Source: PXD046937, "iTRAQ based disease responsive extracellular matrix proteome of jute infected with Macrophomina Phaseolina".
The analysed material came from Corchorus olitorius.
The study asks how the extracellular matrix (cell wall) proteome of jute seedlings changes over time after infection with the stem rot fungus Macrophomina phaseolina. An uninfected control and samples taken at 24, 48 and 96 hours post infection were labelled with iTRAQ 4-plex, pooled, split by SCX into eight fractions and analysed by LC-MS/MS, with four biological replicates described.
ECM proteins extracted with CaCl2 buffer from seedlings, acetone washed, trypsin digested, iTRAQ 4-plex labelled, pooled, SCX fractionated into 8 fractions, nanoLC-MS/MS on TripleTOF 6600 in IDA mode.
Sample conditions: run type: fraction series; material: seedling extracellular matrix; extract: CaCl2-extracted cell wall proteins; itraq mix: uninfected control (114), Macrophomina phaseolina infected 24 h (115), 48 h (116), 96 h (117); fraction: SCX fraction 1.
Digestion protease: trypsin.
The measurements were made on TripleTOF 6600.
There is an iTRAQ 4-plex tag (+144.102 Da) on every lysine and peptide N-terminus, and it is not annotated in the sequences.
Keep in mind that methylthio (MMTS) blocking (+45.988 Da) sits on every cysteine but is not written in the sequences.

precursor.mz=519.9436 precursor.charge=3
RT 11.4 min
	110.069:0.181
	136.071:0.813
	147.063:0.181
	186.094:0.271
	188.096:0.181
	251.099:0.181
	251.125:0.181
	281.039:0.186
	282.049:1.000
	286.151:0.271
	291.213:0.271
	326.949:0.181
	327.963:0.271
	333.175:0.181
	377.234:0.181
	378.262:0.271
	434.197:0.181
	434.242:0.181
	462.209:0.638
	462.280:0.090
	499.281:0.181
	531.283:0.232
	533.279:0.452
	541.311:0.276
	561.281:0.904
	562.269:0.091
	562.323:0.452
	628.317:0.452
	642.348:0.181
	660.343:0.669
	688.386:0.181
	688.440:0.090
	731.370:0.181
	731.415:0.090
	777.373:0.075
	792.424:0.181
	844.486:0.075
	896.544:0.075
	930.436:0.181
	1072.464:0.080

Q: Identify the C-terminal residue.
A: Residue: lysine (K).

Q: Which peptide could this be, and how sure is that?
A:
1. GMEVVAAQSYSK, 95%

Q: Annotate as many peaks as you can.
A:
b4	561.281
b5	660.343
b3	462.209
y3	541.311
y1	291.213
b2	333.175
y8 2+	499.281
b5-H2O	642.348

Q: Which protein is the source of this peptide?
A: Aspartate aminotransferase (COLO4_18928, A0A1R3J7A9), residues 230 to 241.